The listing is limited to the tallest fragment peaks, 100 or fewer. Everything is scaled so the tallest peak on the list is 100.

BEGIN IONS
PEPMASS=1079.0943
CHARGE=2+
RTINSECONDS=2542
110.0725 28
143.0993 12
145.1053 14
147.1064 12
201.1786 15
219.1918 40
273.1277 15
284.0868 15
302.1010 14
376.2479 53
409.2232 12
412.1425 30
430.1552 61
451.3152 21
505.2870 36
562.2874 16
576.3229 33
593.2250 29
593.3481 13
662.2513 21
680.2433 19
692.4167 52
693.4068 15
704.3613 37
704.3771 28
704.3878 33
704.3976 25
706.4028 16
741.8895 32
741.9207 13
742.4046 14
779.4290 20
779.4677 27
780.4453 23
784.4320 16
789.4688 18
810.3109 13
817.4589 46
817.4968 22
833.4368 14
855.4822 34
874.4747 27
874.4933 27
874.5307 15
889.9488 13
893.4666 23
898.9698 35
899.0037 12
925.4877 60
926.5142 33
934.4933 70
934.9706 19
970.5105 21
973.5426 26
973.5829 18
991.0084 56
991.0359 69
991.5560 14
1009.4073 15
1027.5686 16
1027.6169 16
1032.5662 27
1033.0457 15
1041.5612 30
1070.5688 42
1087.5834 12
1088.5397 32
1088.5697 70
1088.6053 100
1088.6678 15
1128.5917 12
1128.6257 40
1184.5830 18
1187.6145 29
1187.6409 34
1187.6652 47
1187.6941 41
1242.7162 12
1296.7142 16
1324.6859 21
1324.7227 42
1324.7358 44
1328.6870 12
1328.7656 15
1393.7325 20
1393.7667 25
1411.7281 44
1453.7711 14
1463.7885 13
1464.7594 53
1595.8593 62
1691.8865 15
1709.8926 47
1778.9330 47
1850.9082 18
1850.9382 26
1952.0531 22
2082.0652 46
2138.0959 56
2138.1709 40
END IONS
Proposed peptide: [iTRAQ8plex]-AEAQIGVDVHSALNSALTG (99%)
Calculated mass: 2156.1380 Da
Share of listed intensity explained: 44%
Bonds covered: 18 of 18
Measured neutral mass: 2156.174 Da
Residues the ladder does not order: none
Peak annotations:
mz,ion
562.2874,y(6)
833.4368,y(9)
970.5105,y(10)
1184.5830,y(12)
1453.7711,y(15)
376.2479,b(1)
505.2870,b(2)
576.3229,b(3)
704.3878,b(4)
817.4589,b(5)
874.4933,b(6)
973.5426,b(7)
1088.6053,b(8)
1187.6652,b(9)
1324.7227,b(10)
1411.7281,b(11)
741.8895,b(12)^2+
1595.8593,b(13)
1709.8926,b(14)
898.9698,b(15)^2+
934.4933,b(16)^2+
991.0359,b(17)^2+
1041.5612,b(18)^2+
1393.7325,b(11)-H2O
1464.7594,b(12)-H2O
1691.8865,b(14)-H2O
1778.9330,b(15)-H2O
1850.9382,b(16)-NH3
925.4877,b(16)-H2O^2+
1032.5662,b(18)-H2O^2+
1033.0457,b(18)-NH3^2+
1296.7142,a(10)
1070.5688,precursor-NH3^2+
110.0725,immonium H

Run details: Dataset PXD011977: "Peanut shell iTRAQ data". Source organism: Arachis hypogaea. Sample conditions: run type: fraction series; material: shell; extract: high-pH reversed-phase peptide fraction; itraq channels: mixed treatment conditions. Digested with trypsin. MS/MS acquired on TripleTOF 5600.